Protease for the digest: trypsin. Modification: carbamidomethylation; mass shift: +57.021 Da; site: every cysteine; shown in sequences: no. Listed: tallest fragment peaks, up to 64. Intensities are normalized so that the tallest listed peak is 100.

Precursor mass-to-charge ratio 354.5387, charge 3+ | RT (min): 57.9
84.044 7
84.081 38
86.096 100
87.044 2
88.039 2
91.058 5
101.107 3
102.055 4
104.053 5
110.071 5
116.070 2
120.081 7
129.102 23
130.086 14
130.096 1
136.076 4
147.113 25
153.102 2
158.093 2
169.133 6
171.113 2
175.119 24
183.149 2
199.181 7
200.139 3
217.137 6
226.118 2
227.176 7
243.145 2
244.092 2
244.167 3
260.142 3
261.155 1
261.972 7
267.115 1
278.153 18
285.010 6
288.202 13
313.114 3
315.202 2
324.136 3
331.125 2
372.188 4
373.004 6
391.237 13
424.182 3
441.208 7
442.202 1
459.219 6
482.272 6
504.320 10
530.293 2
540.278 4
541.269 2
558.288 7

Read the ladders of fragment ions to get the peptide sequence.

With a charge of 3+, the precursor at m/z 354.5387 amounts to 1060.594 Da as a neutral molecule.

From the C-terminus, the y series, with water plus one proton (19.018) as its origin:
y1 147.113: +128.095 = K
y2 278.153: +131.040 = M
y3 391.237: +113.084 = L/I
y4 504.320: +113.083 = L/I
The whole peptide (MH+) lies 557.28 above the last y ion, matching an unread stretch

b series from the N-terminal end, starting value H+ (1.007):
b2 243.145: +242.138 = perhaps E + L/I, or K + N (order unknown)
b3 372.188: +129.043 = E
b4 459.219: +87.031 = S
b5 558.288: +99.069 = V

The steps fix [242.138 Da]ESVLLMK, where a mass stands for residues that they leave open. I and L are not distinguished.

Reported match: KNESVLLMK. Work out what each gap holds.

KN weighs 242.138, for the gap of 242.138.
Peptide mass: 1060.595 Da (calculated).

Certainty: 0.99
Peaks accounted for:
- 84.04: imm. E-H2O
- 84.08: imm. K-NH3
- 86.10: imm. L/I
- 101.11: a(1)
- 102.06: imm. E
- 104.05: imm. M
- 129.10: y(1)-H2O
- 130.09: y(1)-NH3
- 147.11: y(1)
- 199.18: int(LL-CO)
- 226.12: b(2)-NH3
- 227.18: int(LL)
- 243.15: b(2)
- 244.09: int(NE)
- 260.14: y(2)-H2O
- 278.15: y(2)
- 313.11: int(NES-H2O)
- 331.13: int(NES)
- 372.19: b(3)
- 391.24: y(3)
- 441.21: b(4)-H2O
- 459.22: b(4)
- 504.32: y(4)
- 530.29: a(5)
- 540.28: b(5)-H2O
- 558.29: b(5)